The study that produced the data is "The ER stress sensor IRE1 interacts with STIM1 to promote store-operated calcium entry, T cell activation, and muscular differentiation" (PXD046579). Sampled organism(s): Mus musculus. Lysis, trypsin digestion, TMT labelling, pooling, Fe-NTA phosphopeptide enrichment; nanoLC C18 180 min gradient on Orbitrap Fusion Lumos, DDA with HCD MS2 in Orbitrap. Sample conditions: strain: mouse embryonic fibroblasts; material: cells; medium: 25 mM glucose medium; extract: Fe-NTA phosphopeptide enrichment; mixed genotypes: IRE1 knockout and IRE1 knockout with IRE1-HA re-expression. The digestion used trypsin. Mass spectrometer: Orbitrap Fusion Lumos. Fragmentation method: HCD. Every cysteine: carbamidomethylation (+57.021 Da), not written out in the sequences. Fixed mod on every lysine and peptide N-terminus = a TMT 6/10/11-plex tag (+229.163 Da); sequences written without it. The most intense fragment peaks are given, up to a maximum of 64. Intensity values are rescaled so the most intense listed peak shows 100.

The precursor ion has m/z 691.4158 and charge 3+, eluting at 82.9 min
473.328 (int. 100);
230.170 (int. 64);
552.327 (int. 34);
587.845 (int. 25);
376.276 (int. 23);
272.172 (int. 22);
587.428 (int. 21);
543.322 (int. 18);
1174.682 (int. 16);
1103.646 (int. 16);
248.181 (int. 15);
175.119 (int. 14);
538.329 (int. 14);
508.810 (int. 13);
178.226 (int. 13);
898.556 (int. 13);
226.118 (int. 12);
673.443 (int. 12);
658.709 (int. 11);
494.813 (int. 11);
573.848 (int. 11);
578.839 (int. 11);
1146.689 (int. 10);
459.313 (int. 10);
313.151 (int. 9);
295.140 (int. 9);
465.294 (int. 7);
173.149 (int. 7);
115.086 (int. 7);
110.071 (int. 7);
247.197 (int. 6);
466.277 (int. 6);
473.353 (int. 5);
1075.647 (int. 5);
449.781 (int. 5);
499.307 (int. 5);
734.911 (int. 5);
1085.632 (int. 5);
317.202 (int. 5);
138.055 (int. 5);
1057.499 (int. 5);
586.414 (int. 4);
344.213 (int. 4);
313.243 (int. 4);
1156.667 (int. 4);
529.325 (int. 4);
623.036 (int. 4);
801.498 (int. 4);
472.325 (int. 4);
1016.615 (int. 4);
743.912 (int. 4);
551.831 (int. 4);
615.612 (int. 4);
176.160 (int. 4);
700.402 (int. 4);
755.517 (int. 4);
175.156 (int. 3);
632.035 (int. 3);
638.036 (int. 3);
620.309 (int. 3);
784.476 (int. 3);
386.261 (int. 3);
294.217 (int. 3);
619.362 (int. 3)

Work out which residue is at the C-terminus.
K, that is, lysine.

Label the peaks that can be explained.
int. PQ at 226.118; whole tag at 230.170; b1^2 at 294.217; int. PQS-18 at 295.140; int. PQS at 313.151; y1 at 376.276; y6^2 at 449.781; b5^2 at 465.294; y2 at 473.328; b6^2 at 508.810; b7-18^2 at 543.322; b7^2 at 552.327; b8-18^2 at 578.839; y3 at 586.414; b1 at 587.428; b8^2 at 587.845; y4 at 673.443; b10^2 at 700.402; b11-18^2 at 734.911; b11^2 at 743.912; b3 at 755.517; y5-17 at 784.476; y5 at 801.498; y6 at 898.556; b6 at 1016.615; a7 at 1075.647; b7-18 at 1085.632; b7 at 1103.646; a8 at 1146.689; b8-18 at 1156.667; b8 at 1174.682

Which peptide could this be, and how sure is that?
KPASSSSAPQSIPK (very strong)

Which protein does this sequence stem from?
Enhancer of mRNA-decapping protein 3 (Edc3, Q8K2D3), residues 106 to 119.

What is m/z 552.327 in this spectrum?
The peak at m/z 552.327 is assigned to b7^2, which represents the first 7 residues (KPASSSS), charge 2+.

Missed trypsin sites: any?
Zero.